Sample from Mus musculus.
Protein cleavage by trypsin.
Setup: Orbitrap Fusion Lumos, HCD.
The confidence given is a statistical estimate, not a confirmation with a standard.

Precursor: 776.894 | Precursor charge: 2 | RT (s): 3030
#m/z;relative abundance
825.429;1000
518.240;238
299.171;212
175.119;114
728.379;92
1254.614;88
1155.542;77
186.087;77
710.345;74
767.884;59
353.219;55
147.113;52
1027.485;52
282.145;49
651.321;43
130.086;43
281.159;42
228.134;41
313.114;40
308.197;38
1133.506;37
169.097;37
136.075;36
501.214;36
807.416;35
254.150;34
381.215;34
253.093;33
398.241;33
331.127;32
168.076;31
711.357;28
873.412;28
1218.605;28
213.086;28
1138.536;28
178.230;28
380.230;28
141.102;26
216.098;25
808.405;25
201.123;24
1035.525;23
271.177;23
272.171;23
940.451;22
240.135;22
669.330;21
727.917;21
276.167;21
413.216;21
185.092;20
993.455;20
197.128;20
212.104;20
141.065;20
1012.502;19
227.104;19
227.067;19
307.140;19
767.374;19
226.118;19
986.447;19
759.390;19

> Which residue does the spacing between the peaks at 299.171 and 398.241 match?
Here the gap is 99.070, a match for valine (V) with its residue mass of 99.068.

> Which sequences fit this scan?
* QGIVQSDPPIPMDR, probability 99%

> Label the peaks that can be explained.
y7 at 825.429; y4 at 518.240; b3 at 299.171; y1 at 175.119; y6 at 728.379; y11 at 1254.614; y10 at 1155.542; b2 at 186.087; b7-H2O at 710.345; prec-H2O++ at 767.884; y9 at 1027.485; b3-NH3 at 282.145; b3-H2O at 281.159; int(VQ) at 228.134; int(QSD-H2O) at 313.114; int(PPI) at 308.197; y4-NH3 at 501.214; y7-H2O at 807.416; b4-NH3 at 381.215; b4 at 398.241; int(QSD) at 331.127; b2-H2O at 168.076; y6-NH3 at 711.357; int(DP) at 213.086; b4-H2O at 380.230; int(QS) at 216.098; y7-NH3 at 808.405; a3 at 271.177; y8 at 940.451; y7++ at 413.216; int(DP-CO) at 185.092

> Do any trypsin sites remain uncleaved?
There are none.

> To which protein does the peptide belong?
ADP-ribosylation factor-binding protein GGA3 (Gga3, Q8BMI3), residues 141 to 154.

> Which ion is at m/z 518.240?
Ion y4 is the peak at m/z 518.240: the last 4 residues (PMDR), charge 1+.

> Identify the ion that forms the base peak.
The peak at m/z 825.429 comes from y7, that is, the last 7 residues (PPIPMDR), charge 1+.